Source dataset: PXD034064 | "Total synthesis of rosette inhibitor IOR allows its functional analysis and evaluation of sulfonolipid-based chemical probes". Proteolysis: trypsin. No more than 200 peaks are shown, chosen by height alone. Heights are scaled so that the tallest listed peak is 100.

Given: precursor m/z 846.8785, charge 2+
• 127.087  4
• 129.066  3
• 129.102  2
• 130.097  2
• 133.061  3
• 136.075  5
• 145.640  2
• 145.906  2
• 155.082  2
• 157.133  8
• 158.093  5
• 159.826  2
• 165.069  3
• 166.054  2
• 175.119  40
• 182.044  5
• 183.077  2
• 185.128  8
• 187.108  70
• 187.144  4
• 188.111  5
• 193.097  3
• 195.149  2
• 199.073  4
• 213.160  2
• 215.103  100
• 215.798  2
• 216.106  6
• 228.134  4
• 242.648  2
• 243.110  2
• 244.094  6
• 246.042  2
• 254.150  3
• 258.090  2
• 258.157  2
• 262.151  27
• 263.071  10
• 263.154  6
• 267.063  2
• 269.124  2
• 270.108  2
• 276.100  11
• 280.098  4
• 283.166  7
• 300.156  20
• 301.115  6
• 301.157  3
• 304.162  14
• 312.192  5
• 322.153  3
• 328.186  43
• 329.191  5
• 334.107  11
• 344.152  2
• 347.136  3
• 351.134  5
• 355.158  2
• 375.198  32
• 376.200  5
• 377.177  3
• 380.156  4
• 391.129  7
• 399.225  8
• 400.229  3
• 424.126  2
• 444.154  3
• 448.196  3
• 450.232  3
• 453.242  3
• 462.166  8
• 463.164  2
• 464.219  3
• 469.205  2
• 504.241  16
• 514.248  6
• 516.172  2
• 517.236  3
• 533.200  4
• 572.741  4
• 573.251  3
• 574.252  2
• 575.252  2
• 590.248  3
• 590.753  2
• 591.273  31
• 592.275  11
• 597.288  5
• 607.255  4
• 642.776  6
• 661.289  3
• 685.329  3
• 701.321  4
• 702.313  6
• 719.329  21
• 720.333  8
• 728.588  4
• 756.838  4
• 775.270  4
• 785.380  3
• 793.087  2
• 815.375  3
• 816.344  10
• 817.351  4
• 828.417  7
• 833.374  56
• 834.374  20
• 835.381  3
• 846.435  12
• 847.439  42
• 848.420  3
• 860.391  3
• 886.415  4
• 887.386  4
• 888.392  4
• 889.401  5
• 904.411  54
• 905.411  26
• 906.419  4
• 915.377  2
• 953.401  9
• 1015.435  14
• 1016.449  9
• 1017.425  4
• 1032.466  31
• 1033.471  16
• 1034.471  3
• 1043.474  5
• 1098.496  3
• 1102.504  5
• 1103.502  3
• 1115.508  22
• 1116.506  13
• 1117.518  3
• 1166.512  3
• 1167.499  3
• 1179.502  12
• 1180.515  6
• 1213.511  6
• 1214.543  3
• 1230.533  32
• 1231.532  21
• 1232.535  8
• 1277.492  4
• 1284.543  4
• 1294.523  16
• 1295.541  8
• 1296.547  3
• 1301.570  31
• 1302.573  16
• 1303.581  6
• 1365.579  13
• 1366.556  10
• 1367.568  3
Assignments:
175.119: y1
304.162: y2
375.198: y3
504.241: y4
591.273: y5
719.329: y6
833.374: y7
904.411: y8
1032.466: y9
1179.502: y10
590.248: y10(2+)
1294.523: y11
1365.579: y12
215.103: b2
328.186: b3
399.225: b4
514.248: b5
661.289: b6
860.391: b8
158.093: y1-NH3
701.321: y6-H2O
702.313: y6-NH3
815.375: y7-H2O
816.344: y7-NH3
886.415: y8-H2O
887.386: y8-NH3
1015.435: y9-NH3
1115.508: y10-CH4SO
1230.533: y11-CH4SO
1277.492: y11-NH3
1301.570: y12-CH4SO
597.288: b6-CH4SO
187.108: a2
157.133: int(LA-CO)
185.128: int(LA)
213.160: int(VL)
243.110: int(NQ)
263.071: int(DM(+15.99))
276.100: int(M(+15.99)Q)
300.156: int(LAD)
334.107: int(ADM(+15.99))
347.136: int(M(+15.99)QA)
391.129: int(DM(+15.99)Q)
462.166: int(ADM(+15.99)Q)
188.111: a2 M+1
216.106: b2 M+1
301.157: int(LAD) M+1
329.191: b3 M+1
376.200: y3 M+1
400.229: b4 M+1
590.753: y10(2+) M+1
592.275: y5 M+1
720.333: y6 M+1
817.351: y7-NH3 M+1
834.374: y7 M+1
835.381: y7 M+2
888.392: y8-NH3 M+1
905.411: y8 M+1
906.419: y8 M+2
1033.471: y9 M+1
1034.471: y9 M+2
1116.506: y10-CH4SO M+1
1117.518: y10-CH4SO M+2
1180.515: y10 M+1
1231.532: y11-CH4SO M+1
1232.535: y11-CH4SO M+2
1302.573: y12-CH4SO M+1
1303.581: y12-CH4SO M+2
Rank 1: DVLADM(+15.99)QANQSEAER (confidence 0.99)
Modified residues: oxidation on M6
Theoretical neutral mass: 1691.7421 Da
Error: +0.2 ppm
Matched intensity: 73%
Bonds covered: 13 of 14
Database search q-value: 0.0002
Protein: Anaphase-promoting complex subunit 4 WD40 domain-containing protein (PTSG_04302, F2U765)
Stretches of unproven order: D1-V2